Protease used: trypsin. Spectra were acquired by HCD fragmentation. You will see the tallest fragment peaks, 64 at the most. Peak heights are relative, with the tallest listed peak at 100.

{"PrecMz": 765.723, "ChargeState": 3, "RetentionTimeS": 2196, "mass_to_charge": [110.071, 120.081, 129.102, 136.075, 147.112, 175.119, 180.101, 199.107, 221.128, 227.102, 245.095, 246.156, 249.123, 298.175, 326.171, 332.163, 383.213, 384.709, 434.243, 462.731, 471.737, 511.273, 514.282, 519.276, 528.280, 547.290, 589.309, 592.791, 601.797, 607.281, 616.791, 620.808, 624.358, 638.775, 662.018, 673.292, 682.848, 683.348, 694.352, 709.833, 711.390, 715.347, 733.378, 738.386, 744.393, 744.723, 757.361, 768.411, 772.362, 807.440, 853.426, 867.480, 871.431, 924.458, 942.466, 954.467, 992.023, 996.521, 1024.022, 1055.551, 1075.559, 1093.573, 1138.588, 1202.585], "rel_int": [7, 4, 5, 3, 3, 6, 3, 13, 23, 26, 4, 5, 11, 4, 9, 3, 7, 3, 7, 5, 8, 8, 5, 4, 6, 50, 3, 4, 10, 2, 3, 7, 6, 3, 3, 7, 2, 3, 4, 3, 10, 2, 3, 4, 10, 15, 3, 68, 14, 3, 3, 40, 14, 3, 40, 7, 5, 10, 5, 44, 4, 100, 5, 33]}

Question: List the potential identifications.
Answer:
1. TFTGEHVVALM[Oxidation]PEVGSLQHAR - 99%

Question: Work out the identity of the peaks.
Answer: immonium H = 110.071; immonium F = 120.081; y1 = 175.119; internal-PE-CO = 199.107; a2 = 221.128; internal-PE = 227.102; internal-M[Oxidation]P = 245.095; y2 = 246.156; b2 = 249.123; internal-PEV = 326.171; b3-H2O = 332.163; y3 = 383.213; y7++ = 384.709; y8++ = 434.243; b9-H2O++ = 462.731; b9++ = 471.737; y4 = 511.273; b10-H2O++ = 519.276; b10++ = 528.280; y10++ = 547.290; b11-H2O++ = 592.791; b11++ = 601.797; y11++ = 620.808; y5 = 624.358; b6 = 673.292; y6 = 711.390; parent-CH4SO+++ = 744.393; parent-CH4SO+++ iso1 = 744.723; y7 = 768.411; b7 = 772.362; b8-H2O = 853.426; y8 = 867.480; b8 = 871.431; b9-H2O = 924.458; b9 = 942.466; y19-CH4SO++ = 992.023; y9 = 996.521; y19++ = 1024.022; b10 = 1055.551; y10-H2O = 1075.559; y10 = 1093.573; b11-CH4SO = 1138.588; b11 = 1202.585

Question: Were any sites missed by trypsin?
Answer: The peptide contains none.